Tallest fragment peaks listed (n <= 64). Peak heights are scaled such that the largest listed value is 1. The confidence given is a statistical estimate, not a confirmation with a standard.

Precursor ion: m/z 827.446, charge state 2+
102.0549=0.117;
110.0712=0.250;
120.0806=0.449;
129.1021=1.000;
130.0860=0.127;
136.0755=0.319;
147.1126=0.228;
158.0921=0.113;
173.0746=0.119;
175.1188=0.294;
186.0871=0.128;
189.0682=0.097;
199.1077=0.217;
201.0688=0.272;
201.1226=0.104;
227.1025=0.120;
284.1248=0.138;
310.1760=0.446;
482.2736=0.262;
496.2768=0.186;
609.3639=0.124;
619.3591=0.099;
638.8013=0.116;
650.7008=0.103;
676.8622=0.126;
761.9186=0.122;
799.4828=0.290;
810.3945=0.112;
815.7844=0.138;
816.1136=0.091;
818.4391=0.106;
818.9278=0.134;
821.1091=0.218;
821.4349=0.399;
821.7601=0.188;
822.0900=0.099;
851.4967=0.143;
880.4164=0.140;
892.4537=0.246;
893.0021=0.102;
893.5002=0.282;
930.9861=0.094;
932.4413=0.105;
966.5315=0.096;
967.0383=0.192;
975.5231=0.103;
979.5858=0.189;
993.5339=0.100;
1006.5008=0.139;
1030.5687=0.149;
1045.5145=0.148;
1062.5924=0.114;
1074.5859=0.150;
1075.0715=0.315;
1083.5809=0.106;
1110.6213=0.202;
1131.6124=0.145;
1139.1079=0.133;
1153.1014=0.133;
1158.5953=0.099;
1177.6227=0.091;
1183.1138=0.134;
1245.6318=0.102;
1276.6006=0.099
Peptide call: MGLNQMKEILSVYK, 90%
Mods: none | Formula: C73H124N18O21S2 | Theoretical neutral mass: 1652.8630 Da | Backbone bonds with an ion: 12 of 13 | Source protein: Uncharacterized protein (Amuc_0513, B2UNY1) | Position in protein: 157-170 | Protein's organism: Akkermansia muciniphila | Precursor neutral mass: 1652.877 Da | Order not shown by the fragments: N4-Q5
Fragment annotation:
102.0549=0.117 = imm. E;
110.0712=0.250 = none;
120.0806=0.449 = none;
129.1021=1.000 = y1-H2O;
130.0860=0.127 = y1-NH3;
136.0755=0.319 = imm. Y;
147.1126=0.228 = y1;
158.0921=0.113 = none;
173.0746=0.119 = none;
175.1188=0.294 = none;
186.0871=0.128 = none;
189.0682=0.097 = b2;
199.1077=0.217 = none;
201.0688=0.272 = none;
201.1226=0.104 = none;
227.1025=0.120 = none;
284.1248=0.138 = none;
310.1760=0.446 = y2;
482.2736=0.262 = none;
496.2768=0.186 = y4;
609.3639=0.124 = y5;
619.3591=0.099 = none;
638.8013=0.116 = none;
650.7008=0.103 = none;
676.8622=0.126 = y11 2+;
761.9186=0.122 = y13 2+;
799.4828=0.290 = none;
810.3945=0.112 = none;
815.7844=0.138 = none;
816.1136=0.091 = none;
818.4391=0.106 = parent-H2O 2+;
818.9278=0.134 = parent-NH3 2+;
821.1091=0.218 = none;
821.4349=0.399 = none;
821.7601=0.188 = none;
822.0900=0.099 = none;
851.4967=0.143 = y7;
880.4164=0.140 = none;
892.4537=0.246 = none;
893.0021=0.102 = none;
893.5002=0.282 = none;
930.9861=0.094 = none;
932.4413=0.105 = b8;
966.5315=0.096 = none;
967.0383=0.192 = none;
975.5231=0.103 = none;
979.5858=0.189 = y8;
993.5339=0.100 = none;
1006.5008=0.139 = none;
1030.5687=0.149 = none;
1045.5145=0.148 = b9;
1062.5924=0.114 = none;
1074.5859=0.150 = none;
1075.0715=0.315 = none;
1083.5809=0.106 = none;
1110.6213=0.202 = y9;
1131.6124=0.145 = none;
1139.1079=0.133 = none;
1153.1014=0.133 = none;
1158.5953=0.099 = b10;
1177.6227=0.091 = none;
1183.1138=0.134 = none;
1245.6318=0.102 = b11;
1276.6006=0.099 = none

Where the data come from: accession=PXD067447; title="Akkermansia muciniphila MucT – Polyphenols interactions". The biological source of the sample is Akkermansia muciniphila ATCC BAA-835. Experimental condition: strain: MucT (ATCC BAA-835); material: cells; medium: basal medium; treatment: vehicle control; time: 21 h. Protease: trypsin. The instrument was Orbitrap Exploris 480, and the fragmentation method was HCD.